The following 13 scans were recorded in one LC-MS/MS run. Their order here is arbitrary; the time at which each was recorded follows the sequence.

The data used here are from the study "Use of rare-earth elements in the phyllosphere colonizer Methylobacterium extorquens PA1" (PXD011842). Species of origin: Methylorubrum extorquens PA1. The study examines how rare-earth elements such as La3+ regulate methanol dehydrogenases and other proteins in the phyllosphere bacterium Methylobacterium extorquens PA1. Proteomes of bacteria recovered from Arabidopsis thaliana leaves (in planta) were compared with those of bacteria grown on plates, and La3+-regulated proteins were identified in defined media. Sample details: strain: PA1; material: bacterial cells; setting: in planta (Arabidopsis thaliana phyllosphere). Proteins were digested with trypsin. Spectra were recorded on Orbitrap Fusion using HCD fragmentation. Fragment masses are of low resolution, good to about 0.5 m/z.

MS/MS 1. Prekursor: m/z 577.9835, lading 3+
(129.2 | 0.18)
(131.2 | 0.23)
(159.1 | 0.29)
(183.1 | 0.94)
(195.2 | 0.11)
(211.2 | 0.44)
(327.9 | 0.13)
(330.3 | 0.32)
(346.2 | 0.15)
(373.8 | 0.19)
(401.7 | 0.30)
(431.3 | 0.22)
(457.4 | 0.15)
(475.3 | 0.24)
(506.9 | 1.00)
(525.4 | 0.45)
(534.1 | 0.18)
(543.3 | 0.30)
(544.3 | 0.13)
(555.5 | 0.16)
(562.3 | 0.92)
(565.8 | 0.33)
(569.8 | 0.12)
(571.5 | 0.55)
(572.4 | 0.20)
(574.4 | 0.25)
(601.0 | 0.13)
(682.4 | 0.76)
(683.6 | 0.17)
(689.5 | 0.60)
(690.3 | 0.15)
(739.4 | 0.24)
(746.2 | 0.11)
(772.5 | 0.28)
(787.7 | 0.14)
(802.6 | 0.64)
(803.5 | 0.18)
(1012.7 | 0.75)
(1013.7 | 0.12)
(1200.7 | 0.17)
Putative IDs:
  ASPIYGMPILDVEKAK (0.99)
What each peak is:
ion	m/z
y1-H2O	129.2
a2	131.2
b2	159.1
y3	346.2
y4	475.3
y9++	506.9
y14+++	525.4
y5	574.4
y11++	601.0
y12++	682.4
y6	689.5
y6 isotope	690.3
y14++	787.7
y7	802.6
y7 isotope	803.5
y9	1012.7
y9 isotope	1013.7
y11	1200.7
tR = 67.5 min

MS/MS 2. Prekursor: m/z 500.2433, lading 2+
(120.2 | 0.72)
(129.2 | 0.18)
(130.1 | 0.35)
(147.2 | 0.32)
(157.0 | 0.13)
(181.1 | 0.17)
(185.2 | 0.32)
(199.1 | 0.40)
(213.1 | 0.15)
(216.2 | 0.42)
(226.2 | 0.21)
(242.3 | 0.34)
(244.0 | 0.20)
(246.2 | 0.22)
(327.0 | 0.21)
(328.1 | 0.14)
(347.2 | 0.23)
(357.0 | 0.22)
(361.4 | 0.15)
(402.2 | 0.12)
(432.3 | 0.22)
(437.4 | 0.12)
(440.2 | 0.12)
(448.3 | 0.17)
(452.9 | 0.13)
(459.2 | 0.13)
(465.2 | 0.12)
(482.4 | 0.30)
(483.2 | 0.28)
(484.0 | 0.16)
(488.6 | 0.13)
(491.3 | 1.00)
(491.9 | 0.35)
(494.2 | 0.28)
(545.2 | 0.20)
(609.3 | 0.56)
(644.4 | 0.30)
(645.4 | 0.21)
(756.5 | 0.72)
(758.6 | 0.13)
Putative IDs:
  NEFDFTVK (0.99)
What each peak is:
ion	m/z
imm F	120.2
y1-H2O	129.2
y1	147.2
a2	216.2
b2-H2O	226.2
b2	244.0
y2	246.2
y3	347.2
parent-H2O++	491.3
y4	494.2
y5	609.3
y6	756.5
tR = 53.6 min

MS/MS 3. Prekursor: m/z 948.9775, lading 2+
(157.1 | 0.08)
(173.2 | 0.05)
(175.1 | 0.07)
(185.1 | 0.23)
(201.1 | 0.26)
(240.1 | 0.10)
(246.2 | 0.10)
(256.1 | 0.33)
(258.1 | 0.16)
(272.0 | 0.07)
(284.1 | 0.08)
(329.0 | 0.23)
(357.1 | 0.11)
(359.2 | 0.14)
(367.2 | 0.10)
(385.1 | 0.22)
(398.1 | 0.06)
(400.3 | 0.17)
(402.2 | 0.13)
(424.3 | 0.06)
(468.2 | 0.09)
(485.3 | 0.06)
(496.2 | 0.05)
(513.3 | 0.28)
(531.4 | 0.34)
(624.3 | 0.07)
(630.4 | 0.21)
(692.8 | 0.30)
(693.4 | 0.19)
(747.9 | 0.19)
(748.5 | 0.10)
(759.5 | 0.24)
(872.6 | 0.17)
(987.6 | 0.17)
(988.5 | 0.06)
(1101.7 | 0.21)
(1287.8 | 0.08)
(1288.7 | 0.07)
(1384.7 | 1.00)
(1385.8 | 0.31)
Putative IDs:
  LAAEQPWNDIEVGDIAR (0.99)
What each peak is:
ion	m/z
y1	175.1
b2	185.1
y2	246.2
b3	256.1
a4	357.1
y3	359.2
b4-H2O	367.2
b4	385.1
a5	485.3
b5-NH3	496.2
b5	513.3
y5	531.4
y6	630.4
y12++	692.8
y13-H2O++	747.9
y7	759.5
y8	872.6
y9	987.6
y9 isotope	988.5
y10	1101.7
y11	1287.8
y11 isotope	1288.7
y12	1384.7
y12 isotope	1385.8
tR = 77.2 min

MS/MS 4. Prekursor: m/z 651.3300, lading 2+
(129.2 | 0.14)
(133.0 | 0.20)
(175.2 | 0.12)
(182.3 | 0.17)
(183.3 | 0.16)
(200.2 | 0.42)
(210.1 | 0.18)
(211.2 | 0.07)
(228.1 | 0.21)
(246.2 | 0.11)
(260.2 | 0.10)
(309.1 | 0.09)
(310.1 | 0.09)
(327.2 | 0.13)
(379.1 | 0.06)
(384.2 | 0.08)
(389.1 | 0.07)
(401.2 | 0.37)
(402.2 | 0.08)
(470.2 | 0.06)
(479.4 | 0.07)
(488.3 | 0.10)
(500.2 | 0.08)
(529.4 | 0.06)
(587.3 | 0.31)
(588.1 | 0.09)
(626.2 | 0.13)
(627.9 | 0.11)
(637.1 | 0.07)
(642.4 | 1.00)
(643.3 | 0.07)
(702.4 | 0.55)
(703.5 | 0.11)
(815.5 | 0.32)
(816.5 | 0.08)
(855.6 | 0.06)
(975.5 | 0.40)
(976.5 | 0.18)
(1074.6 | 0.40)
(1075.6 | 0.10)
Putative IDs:
  QVVC[+57.0215]IDSVPER (0.99)
What each peak is:
ion	m/z
y1	175.2
a2	200.2
b2-H2O	210.1
b2	228.1
b3-H2O	309.1
b3	327.2
y3-NH3	384.2
y3	401.2
y3 isotope	402.2
b4-NH3	470.2
y8-H2O++	479.4
y8++	488.3
y4	500.2
y5	587.3
y5 isotope	588.1
parent-H2O++	642.4
y6	702.4
y6 isotope	703.5
y7	815.5
y7 isotope	816.5
y8	975.5
y8 isotope	976.5
y9	1074.6
y9 isotope	1075.6
tR = 43.8 min

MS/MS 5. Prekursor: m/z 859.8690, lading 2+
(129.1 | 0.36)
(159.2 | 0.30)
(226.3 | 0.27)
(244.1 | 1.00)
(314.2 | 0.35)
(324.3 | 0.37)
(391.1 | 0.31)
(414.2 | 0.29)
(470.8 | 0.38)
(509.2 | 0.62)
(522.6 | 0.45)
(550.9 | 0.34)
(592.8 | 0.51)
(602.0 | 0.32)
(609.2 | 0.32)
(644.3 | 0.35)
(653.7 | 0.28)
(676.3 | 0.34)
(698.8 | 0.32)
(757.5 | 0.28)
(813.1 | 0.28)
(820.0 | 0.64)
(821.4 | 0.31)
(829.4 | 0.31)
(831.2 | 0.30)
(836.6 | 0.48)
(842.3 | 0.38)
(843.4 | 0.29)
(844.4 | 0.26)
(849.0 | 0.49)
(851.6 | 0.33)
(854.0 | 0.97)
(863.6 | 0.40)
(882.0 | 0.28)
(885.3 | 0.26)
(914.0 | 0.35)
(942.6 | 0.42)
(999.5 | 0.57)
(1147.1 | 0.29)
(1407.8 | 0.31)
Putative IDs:
  TGGGC[+57.0215]TWGWFSYDPK (0.99)
What each peak is:
ion	m/z
y1-H2O	129.1
y2-H2O	226.3
y2	244.1
y5	609.2
y10++	644.3
y7	942.6
y8	999.5
tR = 80.4 min

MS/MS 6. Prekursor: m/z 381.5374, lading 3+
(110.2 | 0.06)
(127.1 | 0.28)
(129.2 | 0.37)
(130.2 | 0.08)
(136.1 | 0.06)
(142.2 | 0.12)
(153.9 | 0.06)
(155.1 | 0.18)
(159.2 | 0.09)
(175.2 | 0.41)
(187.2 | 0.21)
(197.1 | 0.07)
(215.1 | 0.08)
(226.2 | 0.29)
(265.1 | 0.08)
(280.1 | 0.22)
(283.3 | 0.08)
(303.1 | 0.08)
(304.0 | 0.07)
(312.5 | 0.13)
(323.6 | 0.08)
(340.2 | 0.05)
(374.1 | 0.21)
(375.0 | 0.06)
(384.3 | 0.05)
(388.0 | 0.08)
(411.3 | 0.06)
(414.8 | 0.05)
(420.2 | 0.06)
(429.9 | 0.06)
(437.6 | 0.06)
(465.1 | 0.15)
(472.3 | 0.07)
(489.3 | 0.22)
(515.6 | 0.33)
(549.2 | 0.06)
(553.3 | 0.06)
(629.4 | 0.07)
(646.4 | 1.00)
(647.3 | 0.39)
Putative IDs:
  ITGPKPMQDR (0.99)
What each peak is:
ion	m/z
y1	175.2
a2	187.2
b2-H2O	197.1
b2	215.1
y5++	323.6
y6++	388.0
y8++	465.1
y9++	515.6
y4	549.2
y5	646.4
y5 isotope	647.3
tR = 15.6 min

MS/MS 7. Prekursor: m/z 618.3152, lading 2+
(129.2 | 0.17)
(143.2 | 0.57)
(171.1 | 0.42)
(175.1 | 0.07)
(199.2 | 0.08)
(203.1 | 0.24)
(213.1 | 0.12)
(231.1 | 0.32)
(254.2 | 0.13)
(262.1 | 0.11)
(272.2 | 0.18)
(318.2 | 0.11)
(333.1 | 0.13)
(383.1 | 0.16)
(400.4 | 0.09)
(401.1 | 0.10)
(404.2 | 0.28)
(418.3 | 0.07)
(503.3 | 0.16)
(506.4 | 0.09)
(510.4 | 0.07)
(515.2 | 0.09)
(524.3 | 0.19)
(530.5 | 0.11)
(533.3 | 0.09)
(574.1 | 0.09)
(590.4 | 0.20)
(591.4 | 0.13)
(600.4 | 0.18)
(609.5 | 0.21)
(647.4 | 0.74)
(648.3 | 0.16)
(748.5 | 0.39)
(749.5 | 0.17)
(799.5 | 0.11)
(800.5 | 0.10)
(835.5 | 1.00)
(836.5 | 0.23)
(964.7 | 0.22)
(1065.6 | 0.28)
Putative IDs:
  AVTESTGSVAASR (0.99)
What each peak is:
ion	m/z
a2	143.2
b2	171.1
y1	175.1
b3-H2O	254.2
y2	262.1
b3	272.2
b4-H2O	383.1
b4	401.1
y4	404.2
y9++	418.3
y5	503.3
y11++	533.3
y6	590.4
parent-H2O++	609.5
y7	647.4
y7 isotope	648.3
y8	748.5
y8 isotope	749.5
y9	835.5
y9 isotope	836.5
y11	1065.6
tR = 18.3 min

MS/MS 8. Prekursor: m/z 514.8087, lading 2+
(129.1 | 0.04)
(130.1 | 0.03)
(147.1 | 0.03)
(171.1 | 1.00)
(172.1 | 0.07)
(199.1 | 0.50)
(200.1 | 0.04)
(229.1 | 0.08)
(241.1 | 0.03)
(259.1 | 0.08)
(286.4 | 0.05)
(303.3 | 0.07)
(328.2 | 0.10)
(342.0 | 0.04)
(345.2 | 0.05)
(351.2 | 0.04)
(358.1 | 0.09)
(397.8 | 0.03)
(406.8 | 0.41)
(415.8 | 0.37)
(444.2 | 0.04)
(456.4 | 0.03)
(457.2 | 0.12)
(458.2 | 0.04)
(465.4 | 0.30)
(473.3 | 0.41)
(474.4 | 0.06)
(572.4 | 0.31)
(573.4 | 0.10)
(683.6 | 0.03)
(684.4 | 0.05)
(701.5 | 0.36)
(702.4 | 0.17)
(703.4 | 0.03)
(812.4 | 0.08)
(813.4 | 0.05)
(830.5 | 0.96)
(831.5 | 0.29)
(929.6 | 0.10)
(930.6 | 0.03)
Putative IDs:
  VVEEVGIRK (0.99)
What each peak is:
ion	m/z
y1-H2O	129.1
y1	147.1
a2	171.1
b2	199.1
y2	303.3
b3	328.2
y6++	351.2
y7-H2O++	406.8
y7++	415.8
b4	457.2
b4 isotope	458.2
y8++	465.4
y4	473.3
y4 isotope	474.4
y5	572.4
y5 isotope	573.4
y6-H2O	683.6
y6-NH3	684.4
y6	701.5
y6 isotope	702.4
y7-H2O	812.4
y7	830.5
y7 isotope	831.5
y8	929.6
y8 isotope	930.6
tR = 18.7 min

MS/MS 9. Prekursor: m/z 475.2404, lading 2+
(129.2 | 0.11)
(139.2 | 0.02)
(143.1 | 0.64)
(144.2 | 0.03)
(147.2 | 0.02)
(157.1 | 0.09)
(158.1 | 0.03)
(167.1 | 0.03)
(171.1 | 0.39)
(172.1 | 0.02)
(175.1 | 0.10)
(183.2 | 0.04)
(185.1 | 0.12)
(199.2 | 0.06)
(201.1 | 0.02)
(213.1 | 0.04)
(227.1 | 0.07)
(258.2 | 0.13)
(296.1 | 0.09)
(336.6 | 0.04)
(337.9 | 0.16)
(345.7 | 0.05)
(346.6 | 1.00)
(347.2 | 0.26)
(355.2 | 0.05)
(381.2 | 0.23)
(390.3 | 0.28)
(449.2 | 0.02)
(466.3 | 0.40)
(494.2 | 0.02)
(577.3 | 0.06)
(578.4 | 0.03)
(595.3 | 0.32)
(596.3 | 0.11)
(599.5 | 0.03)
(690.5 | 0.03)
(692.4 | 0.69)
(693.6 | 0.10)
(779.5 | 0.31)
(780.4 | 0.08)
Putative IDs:
  GLSPEQYR (0.99)
What each peak is:
ion	m/z
a2	143.1
y1-H2O	157.1
b2	171.1
y1	175.1
b3	258.2
y5-H2O++	337.9
y5++	346.6
b4	355.2
y6-H2O++	381.2
y6++	390.3
y3-NH3	449.2
y4-H2O	577.3
y4	595.3
y4 isotope	596.3
y5	692.4
y5 isotope	693.6
y6	779.5
y6 isotope	780.4
tR = 26.4 min

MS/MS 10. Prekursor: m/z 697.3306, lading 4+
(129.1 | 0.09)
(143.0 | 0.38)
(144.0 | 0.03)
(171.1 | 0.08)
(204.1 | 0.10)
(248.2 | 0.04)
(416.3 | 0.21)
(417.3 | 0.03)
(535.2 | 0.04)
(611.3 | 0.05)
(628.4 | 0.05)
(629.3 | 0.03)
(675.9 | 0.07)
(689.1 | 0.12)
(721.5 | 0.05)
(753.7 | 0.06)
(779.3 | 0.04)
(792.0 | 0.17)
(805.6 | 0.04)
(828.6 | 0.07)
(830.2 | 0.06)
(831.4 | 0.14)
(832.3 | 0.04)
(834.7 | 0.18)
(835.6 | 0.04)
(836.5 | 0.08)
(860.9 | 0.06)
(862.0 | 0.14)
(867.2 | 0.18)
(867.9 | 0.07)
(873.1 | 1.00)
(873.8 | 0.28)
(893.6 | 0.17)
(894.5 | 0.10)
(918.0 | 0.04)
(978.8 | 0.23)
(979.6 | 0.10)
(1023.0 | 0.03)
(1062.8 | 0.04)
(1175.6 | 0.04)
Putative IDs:
  GIDENGRPIYDDANRPGDPAKSEDGK (0.99)
What each peak is:
ion	m/z
y1-H2O	129.1
a2	143.0
b2	171.1
y2	204.1
y8++	416.3
y5	535.2
y14++	721.5
y21+++	753.7
y8	831.4
y8 isotope	832.3
y23+++ or b15-H2O++	834.7
y16++	836.5
b24+++	862.0
y24+++	873.1
y17++	918.0
b18++	978.8
y19++	1023.0
b20++	1062.8
tR = 30.7 min

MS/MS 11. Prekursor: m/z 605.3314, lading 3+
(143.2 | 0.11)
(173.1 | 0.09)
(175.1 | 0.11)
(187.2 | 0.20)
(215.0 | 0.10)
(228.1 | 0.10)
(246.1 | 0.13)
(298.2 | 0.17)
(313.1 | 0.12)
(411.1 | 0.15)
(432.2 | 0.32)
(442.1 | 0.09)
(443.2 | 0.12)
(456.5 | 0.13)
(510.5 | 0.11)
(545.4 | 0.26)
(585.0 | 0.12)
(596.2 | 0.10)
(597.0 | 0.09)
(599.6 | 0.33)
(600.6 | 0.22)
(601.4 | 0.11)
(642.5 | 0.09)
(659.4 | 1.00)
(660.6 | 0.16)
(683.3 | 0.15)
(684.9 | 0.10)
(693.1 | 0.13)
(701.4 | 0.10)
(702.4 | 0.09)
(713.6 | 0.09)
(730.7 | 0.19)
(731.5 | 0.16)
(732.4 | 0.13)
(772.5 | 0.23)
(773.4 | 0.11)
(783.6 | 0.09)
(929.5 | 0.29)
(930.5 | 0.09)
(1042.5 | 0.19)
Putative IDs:
  KLDNETIDILNIWAR (0.99)
What each peak is:
ion	m/z
y1	175.1
y2-H2O	228.1
y2	246.1
y3	432.2
y7++ or a4	443.2
y4	545.4
parent-H2O+++	599.6
y5	659.4
y5 isotope	660.6
b6-H2O	683.3
b6	701.4
y6	772.5
y6 isotope	773.4
b8	929.5
b8 isotope	930.5
b9	1042.5
tR = 87.3 min

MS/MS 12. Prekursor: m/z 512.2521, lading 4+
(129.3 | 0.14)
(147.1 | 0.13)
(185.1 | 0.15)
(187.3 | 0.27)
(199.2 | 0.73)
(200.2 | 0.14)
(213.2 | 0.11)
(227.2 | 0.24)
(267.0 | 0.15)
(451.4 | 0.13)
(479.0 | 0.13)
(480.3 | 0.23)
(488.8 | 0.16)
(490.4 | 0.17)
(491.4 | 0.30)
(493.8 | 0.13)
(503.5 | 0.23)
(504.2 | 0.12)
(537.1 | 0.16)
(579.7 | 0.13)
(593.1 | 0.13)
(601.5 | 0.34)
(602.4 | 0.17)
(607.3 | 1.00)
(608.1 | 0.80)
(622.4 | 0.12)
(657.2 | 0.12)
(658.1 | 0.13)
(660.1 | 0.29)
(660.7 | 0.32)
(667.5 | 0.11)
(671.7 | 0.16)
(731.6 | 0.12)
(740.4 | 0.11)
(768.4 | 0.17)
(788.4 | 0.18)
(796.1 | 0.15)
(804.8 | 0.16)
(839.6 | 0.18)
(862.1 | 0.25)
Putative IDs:
  IIPDEHVHEHATC[+57.0215]FNVK (0.99)
What each peak is:
ion	m/z
y1	147.1
a2	199.2
b2	227.2
y8++	488.8
y4-NH3	490.4
y12+++	493.8
y15+++	607.3
y5	667.5
y11++	671.7
y6	768.4
y13++	804.8
y7	839.6
y14++	862.1
tR = 31.7 min

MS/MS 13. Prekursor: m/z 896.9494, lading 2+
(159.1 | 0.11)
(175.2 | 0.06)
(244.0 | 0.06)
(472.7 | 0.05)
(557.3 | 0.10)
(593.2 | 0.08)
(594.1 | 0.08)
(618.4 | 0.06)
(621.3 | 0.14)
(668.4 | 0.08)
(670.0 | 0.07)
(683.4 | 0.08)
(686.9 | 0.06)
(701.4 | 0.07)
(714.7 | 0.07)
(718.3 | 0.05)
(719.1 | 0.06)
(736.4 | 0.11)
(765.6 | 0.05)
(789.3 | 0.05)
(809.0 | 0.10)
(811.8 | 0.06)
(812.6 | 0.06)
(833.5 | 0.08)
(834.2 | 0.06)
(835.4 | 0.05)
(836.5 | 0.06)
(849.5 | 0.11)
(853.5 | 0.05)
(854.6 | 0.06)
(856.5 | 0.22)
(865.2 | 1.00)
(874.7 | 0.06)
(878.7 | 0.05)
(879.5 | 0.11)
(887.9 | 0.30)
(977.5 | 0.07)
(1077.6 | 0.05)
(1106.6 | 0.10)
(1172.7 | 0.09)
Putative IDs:
  LGWTTQEKLDAM[+15.9949]VER (0.99)
What each peak is:
ion	m/z
imm W	159.1
y1	175.2
y5	621.3
y11++	668.4
y6-H2O	718.3
y12++	719.1
y6	736.4
y7	849.5
parent-H2O++	887.9
y8	977.5
y9	1106.6
b10	1172.7
tR = 48.2 min